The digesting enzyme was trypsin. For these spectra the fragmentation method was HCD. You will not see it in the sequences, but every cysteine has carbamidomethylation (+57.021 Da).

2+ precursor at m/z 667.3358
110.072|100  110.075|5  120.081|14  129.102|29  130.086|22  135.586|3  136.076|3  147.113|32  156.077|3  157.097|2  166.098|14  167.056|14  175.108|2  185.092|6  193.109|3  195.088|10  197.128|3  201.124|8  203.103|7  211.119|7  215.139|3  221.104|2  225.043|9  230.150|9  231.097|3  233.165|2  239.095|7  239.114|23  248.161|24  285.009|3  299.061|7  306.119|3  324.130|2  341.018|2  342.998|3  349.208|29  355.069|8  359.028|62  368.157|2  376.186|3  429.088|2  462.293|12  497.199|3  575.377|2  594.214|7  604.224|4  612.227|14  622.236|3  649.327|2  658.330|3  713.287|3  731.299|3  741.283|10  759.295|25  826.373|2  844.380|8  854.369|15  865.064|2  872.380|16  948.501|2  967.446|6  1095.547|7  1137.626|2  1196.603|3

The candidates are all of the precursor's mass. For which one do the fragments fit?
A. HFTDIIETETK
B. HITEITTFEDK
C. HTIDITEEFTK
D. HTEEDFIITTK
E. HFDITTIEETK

Result: D, HTEEDFIITTK. Matched ions (b and y): 4 for A, 2 for B, 5 for C, 13 for D and 3 for E.

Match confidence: 99%
Fragment ions: immonium H = 110.072, immonium F = 120.081, y1-H2O = 129.102, y1-NH3 = 130.086, y1 = 147.113, int. TT-CO = 175.108, int. TT-H2O = 185.092, int. IT-H2O = 197.128, int. TT = 203.103, a2 = 211.119, int. IT = 215.139, b2-H2O = 221.104, y2-H2O = 230.150, int. TE = 231.097, b2 = 239.114, y2 = 248.161, y3 = 349.208, b3 = 368.157, int. DFI = 376.186, y4 = 462.293, b4 = 497.199, y5 = 575.377, b5-H2O = 594.214, b5 = 612.227, parent-H2O++ = 658.330, a6 = 731.299, b6-H2O = 741.283, b6 = 759.295, a7 = 844.380, b7-H2O = 854.369, b7 = 872.380, y8-H2O = 948.501, b8-H2O = 967.446, y9 = 1095.547, y10 = 1196.603